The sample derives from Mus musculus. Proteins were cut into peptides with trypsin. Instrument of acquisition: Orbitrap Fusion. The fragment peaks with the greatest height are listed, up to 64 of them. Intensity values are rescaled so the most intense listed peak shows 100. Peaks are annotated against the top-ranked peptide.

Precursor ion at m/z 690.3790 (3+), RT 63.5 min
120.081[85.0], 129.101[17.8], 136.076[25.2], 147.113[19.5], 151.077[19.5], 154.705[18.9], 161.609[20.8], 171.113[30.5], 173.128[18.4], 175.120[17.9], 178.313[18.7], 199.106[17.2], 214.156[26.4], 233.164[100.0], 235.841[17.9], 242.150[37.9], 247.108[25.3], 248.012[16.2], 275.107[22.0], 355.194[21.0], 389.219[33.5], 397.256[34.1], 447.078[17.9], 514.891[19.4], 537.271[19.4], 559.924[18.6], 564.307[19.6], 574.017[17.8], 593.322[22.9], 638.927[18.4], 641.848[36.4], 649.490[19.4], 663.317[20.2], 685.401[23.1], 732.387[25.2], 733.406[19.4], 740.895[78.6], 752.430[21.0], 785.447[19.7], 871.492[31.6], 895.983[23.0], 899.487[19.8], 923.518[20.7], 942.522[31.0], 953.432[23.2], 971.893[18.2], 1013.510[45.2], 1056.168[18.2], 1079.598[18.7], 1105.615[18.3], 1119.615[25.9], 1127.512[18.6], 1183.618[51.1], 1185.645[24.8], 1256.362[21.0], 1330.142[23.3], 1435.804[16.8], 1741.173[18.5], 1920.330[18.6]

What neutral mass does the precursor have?
Mass (neutral) 2068.115 Da, computed as (m/z − 1.00728) × 3.

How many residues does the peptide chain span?
18 residues.

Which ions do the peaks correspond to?
Imm-F (120.081); y1-H2O (129.101); y1 (147.113); a2 (233.164); internal-PTVG (355.194); b3 (389.219); y3 (397.256); y11++ (641.848); y13-NH3++ (732.387); y13++ (740.895); y6 (752.430); y16-H2O++ (895.983); y7 (899.487); y8 (1013.510); y10 (1183.618)

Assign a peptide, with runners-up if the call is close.
FLQISPTVGINM(+15.99)NLQHLK [0.99]

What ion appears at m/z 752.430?
Identity of m/z 752.430: y6 - the last 6 residues (NLQHLK), charge 1+.

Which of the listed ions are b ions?
b3.